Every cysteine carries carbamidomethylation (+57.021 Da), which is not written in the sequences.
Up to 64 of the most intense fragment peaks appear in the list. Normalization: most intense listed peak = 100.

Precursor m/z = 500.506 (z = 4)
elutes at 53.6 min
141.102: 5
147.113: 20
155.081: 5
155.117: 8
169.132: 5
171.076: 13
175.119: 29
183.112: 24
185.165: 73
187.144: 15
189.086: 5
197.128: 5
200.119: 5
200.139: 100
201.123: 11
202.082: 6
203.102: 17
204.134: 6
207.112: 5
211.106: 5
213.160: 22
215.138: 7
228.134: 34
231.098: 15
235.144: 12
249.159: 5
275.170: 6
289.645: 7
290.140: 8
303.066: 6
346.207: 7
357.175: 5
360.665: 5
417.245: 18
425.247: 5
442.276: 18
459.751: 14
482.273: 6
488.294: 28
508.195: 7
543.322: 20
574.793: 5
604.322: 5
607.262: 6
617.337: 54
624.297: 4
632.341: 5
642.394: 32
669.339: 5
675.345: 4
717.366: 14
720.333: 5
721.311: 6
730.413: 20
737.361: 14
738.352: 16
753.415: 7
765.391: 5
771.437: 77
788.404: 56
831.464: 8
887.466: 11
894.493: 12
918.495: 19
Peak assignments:
ion	m/z
y1	175.119
y4	488.294
y5	617.337
y6	730.413
y7	831.464
y8	918.495
y8 2+	459.751
y10 2+	574.793
b2	228.134
b5	624.297
b2-NH3	211.106
b4-NH3	508.195
b5-NH3	607.262
b6-H2O	720.333
b6-NH3	721.311
b6-H2O 2+	360.665
a2	200.139
Hits:
1) QVHCVNLTESTIEANKR | confident, 99%
Mods: only the fixed ones | Monoisotopic mass: 1997.9953 Da | Intensity explained: 35% | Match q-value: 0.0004 | Observed mass: 1997.995 Da

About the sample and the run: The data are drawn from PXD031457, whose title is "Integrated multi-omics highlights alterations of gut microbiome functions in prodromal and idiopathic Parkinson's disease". Conditions of this sample: organism: human gut metagenome; material: feces. The protease used was trypsin. Acquisition instrument: Q Exactive HF.